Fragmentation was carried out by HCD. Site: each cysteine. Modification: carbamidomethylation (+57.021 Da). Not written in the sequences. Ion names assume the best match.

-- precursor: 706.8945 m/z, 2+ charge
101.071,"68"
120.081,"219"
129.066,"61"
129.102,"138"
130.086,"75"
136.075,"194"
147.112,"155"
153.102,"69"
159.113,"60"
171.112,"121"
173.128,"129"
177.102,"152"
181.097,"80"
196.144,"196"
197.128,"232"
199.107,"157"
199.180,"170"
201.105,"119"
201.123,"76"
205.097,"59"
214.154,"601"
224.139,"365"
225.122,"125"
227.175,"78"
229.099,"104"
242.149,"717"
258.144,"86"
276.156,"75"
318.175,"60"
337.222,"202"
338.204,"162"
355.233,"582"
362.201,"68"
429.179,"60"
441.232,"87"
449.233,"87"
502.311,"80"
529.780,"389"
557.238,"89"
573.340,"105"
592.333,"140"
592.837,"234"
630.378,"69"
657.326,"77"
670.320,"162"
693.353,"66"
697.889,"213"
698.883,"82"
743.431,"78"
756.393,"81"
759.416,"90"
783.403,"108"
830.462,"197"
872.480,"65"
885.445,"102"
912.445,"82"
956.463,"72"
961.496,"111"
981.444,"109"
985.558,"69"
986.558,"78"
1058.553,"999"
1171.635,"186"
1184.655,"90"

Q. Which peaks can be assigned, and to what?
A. a1 = 101.071, y1-H2O = 129.102, y1-NH3 = 130.086, y1 = 147.112, internal LL-CO = 199.180, internal PM-CO = 201.105, a2 = 214.154, b2-H2O = 224.139, b2-NH3 = 225.122, internal LL = 227.175, internal PM = 229.099, b2 = 242.149, y2-H2O = 258.144, y2 = 276.156, b3-H2O = 337.222, b3-NH3 = 338.204, b3 = 355.233, internal PMAE = 429.179, y9^2+ = 529.780, internal PMAEQ = 557.238, y5 = 630.378, internal PMAEQL = 670.320, parent-H2O^2+ = 697.889, y6 = 759.416, b7 = 783.403, y7 = 830.462, y8 = 961.496, y9 = 1058.553, y10 = 1171.635

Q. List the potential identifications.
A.
  QLLPMAEQLLEK (99%)

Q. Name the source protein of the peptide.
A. HEAT repeat-containing protein 1 (HEATR1, Q9H583), residues 1033 to 1044.

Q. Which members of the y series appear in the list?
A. y1, y2, y5, y6, y7, y8, y9 and y10.

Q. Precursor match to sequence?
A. Calculation gives m/z 706.8945, hence an error of 0.0 ppm.

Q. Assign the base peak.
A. Assignment for m/z 1058.553: y9, i.e. the last 9 residues (PMAEQLLEK), charge 1+.